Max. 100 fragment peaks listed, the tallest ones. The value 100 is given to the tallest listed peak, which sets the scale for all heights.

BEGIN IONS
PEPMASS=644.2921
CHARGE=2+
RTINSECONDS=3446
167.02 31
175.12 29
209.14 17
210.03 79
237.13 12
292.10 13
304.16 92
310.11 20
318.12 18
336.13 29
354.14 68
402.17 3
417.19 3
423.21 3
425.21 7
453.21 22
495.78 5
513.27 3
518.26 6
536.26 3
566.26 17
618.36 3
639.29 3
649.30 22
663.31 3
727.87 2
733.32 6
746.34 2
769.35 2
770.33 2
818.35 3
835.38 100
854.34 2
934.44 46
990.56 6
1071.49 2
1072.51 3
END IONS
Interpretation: DTHVWMVDER
Confidence: 0.99
PTMs: none
Molecular formula: C55H82N16O18S
Calculated mass: 1286.5714 Da
Precursor error: -1.3 ppm
Precursor neutral mass: 1286.570 Da
Stretches of unproven order: D1-T2, V7-D8
Peak assignments: 175.12 = y1, 209.14 = HV-CO internal, 237.13 = HV internal, 304.16 = y2, 336.13 = b3-H2O, 354.14 = b3, 402.17 = y3-NH3, 417.19 = VWM internal, 423.21 = HVW internal, 425.21 = a4, 453.21 = b4, 518.26 = y4, 536.26 = y8++, 639.29 = b5, 649.30 = y5, 770.33 = b6, 818.35 = y6-NH3, 835.38 = y6, 934.44 = y7

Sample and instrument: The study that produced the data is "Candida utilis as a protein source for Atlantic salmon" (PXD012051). The sample was sourced from Salmo salar. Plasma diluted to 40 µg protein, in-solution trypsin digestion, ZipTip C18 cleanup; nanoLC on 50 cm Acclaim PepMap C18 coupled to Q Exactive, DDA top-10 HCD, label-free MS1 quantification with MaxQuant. Experimental condition: material: blood plasma. enzyme=trypsin. Spectra were acquired on Q Exactive.